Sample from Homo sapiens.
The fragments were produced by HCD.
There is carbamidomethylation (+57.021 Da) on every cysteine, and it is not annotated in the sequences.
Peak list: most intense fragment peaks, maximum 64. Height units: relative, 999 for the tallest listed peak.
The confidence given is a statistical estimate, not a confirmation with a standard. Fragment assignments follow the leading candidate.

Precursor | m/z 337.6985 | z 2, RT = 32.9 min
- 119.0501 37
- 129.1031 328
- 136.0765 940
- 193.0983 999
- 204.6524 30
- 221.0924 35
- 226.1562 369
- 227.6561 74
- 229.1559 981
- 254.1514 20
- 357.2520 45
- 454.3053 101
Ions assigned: 229.16 -> y2 +PL; 357.25 -> y3 +K; 454.31 -> y4 +P; 227.66 -> y4^2; 221.09 -> b2 +GY; 193.10 -> a2; 226.16 -> int. PK; 136.08 -> Imm-Y
Rank 1: GYPKPL - 75%; alternatively GYPKPI - 10%
The sequence fits with Ile and with Leu.
Measured neutral mass: 673.382 Da